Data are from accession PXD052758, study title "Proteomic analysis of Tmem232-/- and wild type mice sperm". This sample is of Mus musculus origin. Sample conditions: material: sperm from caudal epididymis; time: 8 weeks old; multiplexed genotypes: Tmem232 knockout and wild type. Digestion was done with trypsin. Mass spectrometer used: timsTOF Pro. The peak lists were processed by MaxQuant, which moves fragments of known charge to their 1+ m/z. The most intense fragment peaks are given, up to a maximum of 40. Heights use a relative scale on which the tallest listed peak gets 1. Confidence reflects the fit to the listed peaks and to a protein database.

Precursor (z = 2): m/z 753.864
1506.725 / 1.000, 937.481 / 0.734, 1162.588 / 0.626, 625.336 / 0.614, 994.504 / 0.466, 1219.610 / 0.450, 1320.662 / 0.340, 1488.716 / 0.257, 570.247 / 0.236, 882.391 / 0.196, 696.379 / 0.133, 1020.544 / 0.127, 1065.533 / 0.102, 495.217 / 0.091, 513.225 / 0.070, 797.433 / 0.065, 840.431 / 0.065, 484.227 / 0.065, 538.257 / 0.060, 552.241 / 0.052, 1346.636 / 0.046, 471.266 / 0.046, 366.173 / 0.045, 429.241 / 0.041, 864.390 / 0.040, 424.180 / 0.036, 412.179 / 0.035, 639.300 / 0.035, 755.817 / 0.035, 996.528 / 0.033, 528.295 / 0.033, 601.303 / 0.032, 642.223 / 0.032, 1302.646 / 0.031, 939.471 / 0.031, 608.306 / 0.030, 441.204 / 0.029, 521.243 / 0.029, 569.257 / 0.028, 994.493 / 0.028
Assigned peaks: 471.266 [y5] | 528.295 [y6 +G] | 625.336 [y7 +P] | 696.379 [y8 +A] | 840.431 [y10 +SG] | 937.481 [y11 +P] | 994.504 [y12 +G] | 1065.533 [y13 +A] | 1162.588 [y14 +P] | 1219.610 [y15 +G] | 1320.662 [y16 +T] | 513.225 [b6] | 570.247 [b7 +G] | 882.391 [b11] | 608.306 [y7-NH3] | 601.303 [y15-H2O(2+)] | 1302.646 [y16-H2O] | 424.180 [b5-H2O] | 495.217 [b6-H2O] | 552.241 [b7-H2O] | 864.390 [b11-H2O] | 1506.725 [p]
Sequences that fit:
1) GETGPAGPSGAPGPAGAR: confident, 99%
Modified residues: none | Molecular formula: C62H99N21O23 | Calculated monoisotopic mass: 1505.7223 Da | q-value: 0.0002 | Source protein: Collagen alpha-1(III) chain (Col3a1, P08121) | Protein positions: 1064-1081 | Species: Mus musculus | Precursor neutral mass: 1505.713 Da